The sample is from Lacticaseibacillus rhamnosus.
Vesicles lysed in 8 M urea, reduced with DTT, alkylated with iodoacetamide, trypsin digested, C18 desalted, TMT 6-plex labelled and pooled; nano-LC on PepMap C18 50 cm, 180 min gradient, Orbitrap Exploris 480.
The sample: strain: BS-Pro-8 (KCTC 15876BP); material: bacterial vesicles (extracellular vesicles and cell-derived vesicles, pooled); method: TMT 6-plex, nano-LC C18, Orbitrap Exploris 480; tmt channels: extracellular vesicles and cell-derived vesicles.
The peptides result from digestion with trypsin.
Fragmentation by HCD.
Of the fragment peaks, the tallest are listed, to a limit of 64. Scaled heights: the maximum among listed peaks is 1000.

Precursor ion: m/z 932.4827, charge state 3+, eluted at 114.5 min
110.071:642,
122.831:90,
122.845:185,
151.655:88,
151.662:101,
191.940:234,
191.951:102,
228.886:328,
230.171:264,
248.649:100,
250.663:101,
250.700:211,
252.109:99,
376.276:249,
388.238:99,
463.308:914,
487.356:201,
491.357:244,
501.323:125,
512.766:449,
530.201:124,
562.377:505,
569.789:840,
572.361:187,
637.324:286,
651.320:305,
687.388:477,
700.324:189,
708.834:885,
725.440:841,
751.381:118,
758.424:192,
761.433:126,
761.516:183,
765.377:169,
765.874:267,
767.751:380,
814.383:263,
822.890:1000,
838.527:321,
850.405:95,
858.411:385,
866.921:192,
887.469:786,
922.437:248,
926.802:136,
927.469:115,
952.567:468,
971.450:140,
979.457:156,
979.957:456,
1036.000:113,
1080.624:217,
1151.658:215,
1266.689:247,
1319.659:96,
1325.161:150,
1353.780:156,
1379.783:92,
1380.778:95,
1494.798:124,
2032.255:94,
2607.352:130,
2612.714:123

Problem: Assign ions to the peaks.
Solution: 376.276 -> y1, 463.308 -> y2, 562.377 -> y3, 725.440 -> y4, 838.527 -> y5, 952.567 -> y6, 1080.624 -> y7, 1151.658 -> y8, 1266.689 -> y9, 1379.783 -> y10, 1494.798 -> y11, 388.238 -> b2, 501.323 -> b3, 572.361 -> b4, 687.388 -> b5, 758.424 -> b6, 887.469 -> b7, 512.766 -> b8(2+), 569.789 -> b9(2+), 651.320 -> b10(2+), 708.834 -> b11(2+), 765.377 -> b12(2+), 822.890 -> b13(2+), 858.411 -> b14(2+), 922.437 -> b15(2+), 979.457 -> b16(2+), 1036.000 -> b17(2+), 700.324 -> b11-NH3(2+), 814.383 -> b13-NH3(2+), 926.802 -> p-NH3(3+), 252.109 -> int HN, 530.201 -> int HNYD, 110.071 -> immonium H, 230.171 -> cleaved tag, 765.874 -> b12(2+) 13C, 1380.778 -> y10 13C

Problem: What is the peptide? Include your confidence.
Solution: [TMT6plex]-SAIAN[Deamidated]AEHNYDLDAQNLYVSK[TMT6plex] (confident, 99%)

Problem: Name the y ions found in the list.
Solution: y1, y2, y3, y4, y5, y6, y7, y8, y9, y10 and y11.

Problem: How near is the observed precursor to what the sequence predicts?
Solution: The error is +3.0 ppm, given a calculated m/z of 932.4799.